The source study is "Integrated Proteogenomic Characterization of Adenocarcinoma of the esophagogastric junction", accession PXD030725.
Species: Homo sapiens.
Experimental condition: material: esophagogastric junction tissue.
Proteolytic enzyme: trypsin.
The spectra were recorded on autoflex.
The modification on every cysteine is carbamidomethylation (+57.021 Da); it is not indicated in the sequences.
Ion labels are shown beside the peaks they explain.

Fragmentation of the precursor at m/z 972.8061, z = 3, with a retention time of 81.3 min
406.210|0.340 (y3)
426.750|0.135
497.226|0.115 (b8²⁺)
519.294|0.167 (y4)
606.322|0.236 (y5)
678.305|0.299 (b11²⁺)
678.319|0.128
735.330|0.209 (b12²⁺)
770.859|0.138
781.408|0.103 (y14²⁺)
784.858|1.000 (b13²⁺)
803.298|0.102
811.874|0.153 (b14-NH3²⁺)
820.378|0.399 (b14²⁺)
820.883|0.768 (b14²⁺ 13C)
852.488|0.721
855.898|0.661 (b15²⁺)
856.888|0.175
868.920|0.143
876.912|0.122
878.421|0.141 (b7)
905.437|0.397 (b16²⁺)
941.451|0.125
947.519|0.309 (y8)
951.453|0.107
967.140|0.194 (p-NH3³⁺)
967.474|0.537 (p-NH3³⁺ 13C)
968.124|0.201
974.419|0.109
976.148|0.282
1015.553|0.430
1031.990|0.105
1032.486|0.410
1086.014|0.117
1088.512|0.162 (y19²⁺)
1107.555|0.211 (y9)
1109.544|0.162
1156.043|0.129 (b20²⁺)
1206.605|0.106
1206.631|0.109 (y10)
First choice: HQNTFLHDSFQNVAAVCDLLSIVCK, almost certain, 99%
PTMs: only the fixed ones | Formula: C127H198N36O39S2 | Precursor error: -3.2 ppm | Share of listed intensity explained: 63% | Source protein: Ribonuclease K6 (RNASE6, Q93091) | Precursor neutral mass: 2915.396 Da